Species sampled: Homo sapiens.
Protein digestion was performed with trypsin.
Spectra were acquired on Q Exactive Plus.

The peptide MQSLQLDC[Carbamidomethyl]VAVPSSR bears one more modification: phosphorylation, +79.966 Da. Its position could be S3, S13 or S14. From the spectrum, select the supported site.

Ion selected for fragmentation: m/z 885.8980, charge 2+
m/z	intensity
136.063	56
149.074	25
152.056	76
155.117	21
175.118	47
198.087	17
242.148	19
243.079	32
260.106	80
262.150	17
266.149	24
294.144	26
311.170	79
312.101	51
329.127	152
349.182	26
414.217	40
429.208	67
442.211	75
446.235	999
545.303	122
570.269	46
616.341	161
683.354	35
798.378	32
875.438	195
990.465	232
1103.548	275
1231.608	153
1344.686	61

What is seen for y_4+ at 446.235, y_9+ at 990.465 and y_10+ at 1103.548 fits S3 and does not fit S13. Take y_4+ at 446.235, y_9+ at 990.465 and y_10+ at 1103.548: this evidence fits S3 and not S14. So it is S3: MQS[Phospho]LQLDC[Carbamidomethyl]VAVPSSR.

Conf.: almost certain
Interpreted peaks: y_1+ (175.118), y_2+ (262.150), y_3+ (349.182), y_4+ (446.235), y_5+ (545.303), y_6+ (616.341), y_8+ (875.438), y_9+ (990.465), y_10+ (1103.548), y_11+ (1231.608), y_12+ (1344.686), b_2+ (260.106), y_4-NH3+ (429.208), b_2-NH3+ (243.079), b_3-H3PO4+ (329.127), b_4-H3PO4+ (442.211), b_5-H3PO4+ (570.269), b_6-H3PO4+ (683.354), b_7-H3PO4+ (798.378), internal LQ (242.148)